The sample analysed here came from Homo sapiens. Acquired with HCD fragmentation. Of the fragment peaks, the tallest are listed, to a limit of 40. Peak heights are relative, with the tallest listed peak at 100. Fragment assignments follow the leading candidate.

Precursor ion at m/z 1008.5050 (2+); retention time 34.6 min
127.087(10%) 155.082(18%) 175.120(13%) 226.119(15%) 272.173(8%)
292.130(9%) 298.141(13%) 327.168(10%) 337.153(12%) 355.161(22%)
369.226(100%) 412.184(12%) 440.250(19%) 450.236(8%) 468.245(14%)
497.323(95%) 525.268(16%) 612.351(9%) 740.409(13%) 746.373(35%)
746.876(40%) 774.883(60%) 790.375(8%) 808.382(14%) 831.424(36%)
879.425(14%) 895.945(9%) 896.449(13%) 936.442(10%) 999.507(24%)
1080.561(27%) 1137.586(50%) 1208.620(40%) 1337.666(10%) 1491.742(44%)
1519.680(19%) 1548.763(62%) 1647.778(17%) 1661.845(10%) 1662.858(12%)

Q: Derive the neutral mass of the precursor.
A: Result 2014.995 Da; calc: (m/z − 1.00728) × 2.

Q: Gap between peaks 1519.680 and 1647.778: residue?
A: gap=128.098; residue=lysine (K); residue mass=128.095

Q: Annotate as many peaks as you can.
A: y_1 +R 175.120, y_2 +P 272.173, y_3 +P 369.226, y_4 +K 497.323, y_5 +D 612.351, y_6 +Q 740.409, y_9 +PGW 1080.561, y_10 +G 1137.586, y_11 +A 1208.620, y_12 +E 1337.666, y_14 +PG 1491.742, y_14^2 746.373, y_15 +G 1548.763, y_15^2 774.883, y_16 +L 1661.845, y_16^2 831.424, y_17^2 +E 895.945, b_2 +GP 155.082, b_3 +A 226.119, b_4 +E 355.161, b_5 +L 468.245, b_6 +G 525.268, b_9 +PGE 808.382, b_10 +A 879.425, b_11 +G 936.442, b_16 1519.680, b_17 +K 1647.778, b_4-H2O 337.153, b_5-H2O 450.236, b_9-H2O 790.375, a_2 127.087, a_4 327.168, a_5 440.250, precursor-H2O^2 999.507, int. PAE 298.141, int. PGEAG 412.184, y_14^2 13C 746.876, y_17^2 13C 896.449, y_16 13C 1662.858

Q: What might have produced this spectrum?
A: GPAELGPGEAGPGWQDKPPR
Estimated confidence: 0.99

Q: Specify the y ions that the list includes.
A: y1, y2, y3, y4, y5, y6, y9, y10, y11, y12, y14, y15, y16 and y17.

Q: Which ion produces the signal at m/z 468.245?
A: The identity of the m/z 468.245 peak is b_5: the first 5 residues (GPAEL), charge 1+.

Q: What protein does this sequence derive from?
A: Protein Smaug homolog 2 (SAMD4B, Q5PRF9), residues 177 to 196.